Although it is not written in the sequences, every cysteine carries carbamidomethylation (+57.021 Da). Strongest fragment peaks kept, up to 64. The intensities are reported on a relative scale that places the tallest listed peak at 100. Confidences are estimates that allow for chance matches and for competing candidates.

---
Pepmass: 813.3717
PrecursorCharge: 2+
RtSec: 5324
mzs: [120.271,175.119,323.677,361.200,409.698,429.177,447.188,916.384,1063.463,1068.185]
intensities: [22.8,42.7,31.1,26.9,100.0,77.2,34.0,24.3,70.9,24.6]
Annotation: y1 at 175.119, y2 at 361.200, y6^2 at 409.698, b4-H2O at 429.177, b4 at 447.188, y7-NH3 at 916.384, y8-NH3 at 1063.463
Peptide: [Gln->pyro-Glu]-QYATVFDGDERWR [good]
Mods: cyclisation to pyroglutamate on the N-terminus
Error: +1.1 ppm
Explained intensity: 83%
Backbone bonds with an ion: 4 of 12
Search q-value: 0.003
Precursor neutral mass: 1624.729 Da
Order not fixed by the main ion series: Q1-T4, V5-D7, G8-R11

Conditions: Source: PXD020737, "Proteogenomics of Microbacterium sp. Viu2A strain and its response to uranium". The sample material stems from Microbacterium sp. Sample conditions: strain: Viu2A. Protease: trypsin. Instrument for these spectra: Q Exactive HF.